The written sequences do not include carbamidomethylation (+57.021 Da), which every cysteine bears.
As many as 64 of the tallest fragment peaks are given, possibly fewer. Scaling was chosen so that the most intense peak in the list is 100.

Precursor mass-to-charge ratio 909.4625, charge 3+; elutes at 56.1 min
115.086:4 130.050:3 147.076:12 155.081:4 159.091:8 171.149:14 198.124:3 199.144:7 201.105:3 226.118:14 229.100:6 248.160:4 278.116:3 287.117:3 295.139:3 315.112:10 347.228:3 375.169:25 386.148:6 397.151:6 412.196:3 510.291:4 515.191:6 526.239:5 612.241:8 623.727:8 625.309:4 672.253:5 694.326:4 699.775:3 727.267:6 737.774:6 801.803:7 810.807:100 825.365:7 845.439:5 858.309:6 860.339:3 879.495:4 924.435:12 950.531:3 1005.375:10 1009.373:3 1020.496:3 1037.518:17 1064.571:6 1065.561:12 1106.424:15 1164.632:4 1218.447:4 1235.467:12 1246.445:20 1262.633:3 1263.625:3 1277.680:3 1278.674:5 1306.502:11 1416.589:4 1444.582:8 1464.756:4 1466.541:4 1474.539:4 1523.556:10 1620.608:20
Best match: GSIHNNAMVLPQWNVN[Deamidated]ANAALYVTK, likely; alternatively GSIHNNAMVLPQWN[Deamidated]VNANAALYVTK, long shot
The fragments leave the site open.
Precursor neutral mass: 2725.366 Da
Fragment annotation (first sequence): b10 1037.518 | b9 924.435 | y10 1065.561 | imm W 159.091 | b8 825.365 | y12 1278.674 | y15^2 845.439 | y11 1164.632 | y4 510.291 | b7 694.326 | y2 248.160 | y8 879.495 | y13 1464.756 | b10-NH3 1020.496 | y9 950.531 | b12 M+1 1263.625 | y3 347.228 | b12 1262.633

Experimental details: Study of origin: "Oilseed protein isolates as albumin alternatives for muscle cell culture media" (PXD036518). Alkaline extraction (pH 12.5), acid precipitation (pH 4.5), resolubilization at pH 7.2, 3 kDa ultrafiltration; DTT/IAA, S-trap trypsin digestion; nanoLC C18 100-min gradient, Orbitrap Exploris 480 DDA. Sample details: organism: Brassica napus; material: rapeseed protein isolate; extract: alkaline extraction, acid precipitation, soluble at pH 7.2, ultrafiltration 3 kDa. Proteins were cut into peptides with trypsin. How were the spectra acquired? On Orbitrap Exploris 480, using HCD.